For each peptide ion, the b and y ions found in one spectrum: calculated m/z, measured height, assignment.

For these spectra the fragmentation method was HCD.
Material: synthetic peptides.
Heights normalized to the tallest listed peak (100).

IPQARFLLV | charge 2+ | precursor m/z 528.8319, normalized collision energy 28
118.086(6) (y(1))
211.144(4) (b(2))
231.170(8) (y(2))
339.203(1) (b(3))
357.208(11) (b(6)²⁺)
413.750(29) (b(7)²⁺)
423.763(1) (y(7)²⁺)
470.292(6) (b(8)²⁺)
472.290(100) (y(8)²⁺)
566.341(1) (b(5))
647.424(2) (y(5))
713.409(10) (b(6))
718.461(11) (y(6))
826.493(20) (b(7))
846.520(21) (y(7))
939.577(7) (b(8))
943.572(19) (y(8))

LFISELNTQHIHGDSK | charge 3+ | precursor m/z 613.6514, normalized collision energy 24
147.113(3) (y(1))
234.145(15) (y(2))
261.160(60) (b(2))
374.244(7) (b(3))
406.193(6) (y(4))
543.252(9) (y(5))
568.776(8) (y(10)²⁺)
625.318(14) (y(11)²⁺)
689.839(17) (y(12)²⁺)
733.355(82) (y(13)²⁺)
789.897(100) (y(14)²⁺)
793.395(4) (y(7))
803.405(5) (b(14)²⁺)
863.431(18) (y(15)²⁺)
921.454(3) (y(8))
1136.544(3) (y(10))

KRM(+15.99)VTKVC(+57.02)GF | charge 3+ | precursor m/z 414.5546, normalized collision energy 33
166.086(100) (y(1))
223.108(26) (y(2))
266.157(1) (b(4)²⁺)
285.203(3) (b(2))
316.681(2) (b(5)²⁺)
383.138(14) (y(3))
430.263(7) (b(7)²⁺)
432.239(3) (b(3))
510.278(3) (b(8)²⁺)
531.307(4) (b(4))
538.789(4) (b(9)²⁺)
557.281(5) (y(9)²⁺)
610.302(10) (y(5))
632.355(12) (b(5))
711.349(8) (y(6))
760.450(3) (b(6))
859.518(2) (b(7))

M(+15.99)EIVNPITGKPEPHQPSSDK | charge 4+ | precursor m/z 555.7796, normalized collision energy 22
147.113(11) (y(1))
277.085(22) (b(2))
390.169(24) (b(3))
448.217(80) (y(8)²⁺)
489.238(13) (b(4))
533.257(22) (y(5))
539.946(42) (y(15)³⁺)
561.265(13) (y(10)²⁺)
563.287(25) (b(15)³⁺)
577.960(27) (y(16)³⁺)
603.281(36) (b(5))
610.983(55) (y(17)³⁺)
648.678(46) (y(18)³⁺)
653.823(14) (y(12)²⁺)
661.315(12) (y(6))
663.342(35) (b(12)²⁺)
691.692(7) (y(19)³⁺)
700.333(13) (b(6))
704.347(100) (y(13)²⁺)
780.398(9) (b(14)²⁺)
809.415(18) (y(15)²⁺)

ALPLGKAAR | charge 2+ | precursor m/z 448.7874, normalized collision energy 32
175.119(3) (y(1))
185.128(6) (b(2))
223.148(1) (y(4)²⁺)
246.156(1) (y(2))
251.658(1) (y(5)²⁺)
282.181(2) (b(3))
308.200(8) (y(6)²⁺)
317.193(4) (y(3))
326.213(1) (b(7)²⁺)
356.727(100) (y(7)²⁺)
395.265(1) (b(4))
413.269(3) (y(8)²⁺)
445.288(3) (y(4))
452.287(1) (b(5))
502.310(41) (y(5))
615.394(15) (y(6))
651.419(1) (b(7))
712.446(29) (y(7))
825.531(1) (y(8))

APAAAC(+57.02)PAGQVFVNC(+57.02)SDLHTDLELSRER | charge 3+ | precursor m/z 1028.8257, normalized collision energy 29
169.097(45) (b(2))
175.119(12) (y(1))
240.134(86) (b(3))
311.171(97) (b(4))
382.208(50) (b(5))
451.756(6) (y(7)²⁺)
542.239(44) (b(6))
559.794(5) (y(9)²⁺)
628.323(6) (y(10)²⁺)
639.292(4) (b(7))
660.379(6) (y(5))
684.865(21) (y(11)²⁺)
710.329(6) (b(8))
895.409(3) (b(10))
922.931(8) (y(15)²⁺)
972.466(6) (y(16)²⁺)
1017.532(4) (y(8))
1046.000(18) (y(17)²⁺)
1095.534(10) (y(18)²⁺)
1188.074(15) (y(20)²⁺)
1223.593(9) (y(21)²⁺)
1272.119(100) (y(22)²⁺)
1352.134(26) (y(23)²⁺)
1368.723(12) (y(11))
1387.653(15) (y(24)²⁺)
1423.171(8) (y(25)²⁺)
1458.690(9) (y(26)²⁺)

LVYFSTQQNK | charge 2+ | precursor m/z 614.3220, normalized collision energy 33
147.113(10) (y(1))
213.160(70) (b(2))
261.156(18) (y(2))
376.223(13) (b(3))
389.214(17) (y(3))
517.273(13) (y(4))
618.321(22) (y(5))
705.353(100) (y(6))
852.421(74) (y(7))
1015.484(95) (y(8))
1114.553(10) (y(9))

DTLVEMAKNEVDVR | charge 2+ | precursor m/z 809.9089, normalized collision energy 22
175.119(5) (y(1))
217.082(2) (b(2))
274.187(100) (y(2))
330.166(11) (b(3))
389.214(5) (y(3))
429.234(7) (b(4))
430.235(2) (y(7)²⁺)
488.283(5) (y(4))
531.274(1) (y(9)²⁺)
558.277(9) (b(5))
595.795(8) (y(10)²⁺)
617.325(3) (y(5))
645.330(11) (y(11)²⁺)
689.317(6) (b(6))
701.872(7) (y(12)²⁺)
731.368(17) (y(6))
752.395(16) (y(13)²⁺)
760.355(8) (b(7))
859.463(14) (y(7))
888.450(3) (b(8))
930.500(13) (y(8))
1002.492(2) (b(9))
1061.541(10) (y(9))
1131.535(4) (b(10))
1190.583(15) (y(10))
1230.604(3) (b(11))
1289.652(2) (y(11))
1345.630(59) (b(12))

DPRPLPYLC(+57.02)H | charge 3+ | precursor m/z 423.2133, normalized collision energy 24
156.077(68) (y(1))
185.098(9) (b(3)²⁺)
215.099(5) (y(3)²⁺)
233.624(9) (b(4)²⁺)
290.166(11) (b(5)²⁺)
316.107(36) (y(2))
338.692(17) (b(6)²⁺)
345.157(100) (y(5)²⁺)
369.188(53) (b(3))
429.191(54) (y(3))
466.241(19) (b(4))
528.276(4) (y(8)²⁺)
579.325(80) (b(5))
592.255(59) (y(4))
689.308(64) (y(5))

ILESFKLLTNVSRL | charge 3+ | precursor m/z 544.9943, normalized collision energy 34
132.102(7) (y(1))
227.175(41) (b(2))
288.203(4) (y(2))
345.201(2) (y(6)²⁺)
356.218(4) (b(3))
375.235(21) (y(3))
443.250(2) (b(4))
458.285(4) (y(8)²⁺)
474.303(15) (y(4))
522.332(28) (y(9)²⁺)
588.346(36) (y(5))
595.866(14) (y(10)²⁺)
639.382(25) (y(11)²⁺)
689.394(82) (y(6))
703.904(73) (y(12)²⁺)
718.413(15) (b(6))
751.440(6) (b(13)²⁺)
760.446(48) (y(13)²⁺)
802.478(100) (y(7))
831.497(8) (b(7))
915.562(94) (y(8))
944.582(2) (b(8))
1043.657(19) (y(9))
1045.629(2) (b(9))
1190.726(4) (y(10))
1277.758(3) (y(11))

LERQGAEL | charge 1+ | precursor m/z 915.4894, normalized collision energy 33
243.134(7) (b(2))
399.235(22) (b(3))
517.262(6) (y(5))
527.294(5) (b(4))
655.352(4) (b(6))
673.363(33) (y(6))
784.395(22) (b(7))
802.405(100) (y(7))

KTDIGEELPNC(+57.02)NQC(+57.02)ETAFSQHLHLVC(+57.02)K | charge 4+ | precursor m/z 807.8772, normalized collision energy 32
147.113(11) (y(1))
173.092(4) (b(3)²⁺)
307.143(59) (y(2))
345.177(8) (b(3))
387.187(6) (b(7)²⁺)
406.212(27) (y(3))
453.753(7) (y(7)²⁺)
458.261(12) (b(4))
515.282(6) (b(5))
519.296(18) (y(4))
561.298(13) (y(9)²⁺)
629.293(7) (b(11)²⁺)
634.832(10) (y(10)²⁺)
644.325(20) (b(6))
656.355(28) (y(5))
670.351(15) (y(11)²⁺)
720.874(17) (y(12)²⁺)
750.343(6) (b(13)²⁺)
769.439(13) (y(6))
773.368(60) (b(7))
781.686(25) (y(19)³⁺)
785.396(22) (y(13)²⁺)
865.411(30) (y(14)²⁺)
886.452(100) (b(8))
906.498(14) (y(7))
929.440(6) (y(15)²⁺)
986.462(10) (y(16)²⁺)
1034.556(7) (y(8))
1066.477(8) (y(17)²⁺)
1097.547(12) (b(10))
1121.588(20) (y(9))
1268.657(13) (y(10))
1440.742(7) (y(12))

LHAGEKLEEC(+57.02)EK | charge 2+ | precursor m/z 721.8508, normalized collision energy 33
147.113(7) (y(1))
251.150(100) (b(2))
276.155(6) (y(2))
322.187(31) (b(3))
379.209(3) (b(4))
436.186(14) (y(3))
439.740(1) (b(8)²⁺)
504.261(1) (b(9)²⁺)
508.251(8) (b(5))
561.261(1) (y(9)²⁺)
565.229(12) (y(4))
584.277(1) (b(10)²⁺)
596.779(13) (y(10)²⁺)
636.346(4) (b(6))
648.798(2) (b(11)²⁺)
665.309(74) (y(11)²⁺)
694.271(12) (y(5))
749.430(3) (b(7))
807.355(15) (y(6))
878.473(5) (b(8))
935.450(11) (y(7))
1007.516(5) (b(9))
1064.493(7) (y(8))
1121.514(36) (y(9))
1167.546(3) (b(10))
1192.551(86) (y(10))
1296.589(4) (b(11))
1329.610(1) (y(11))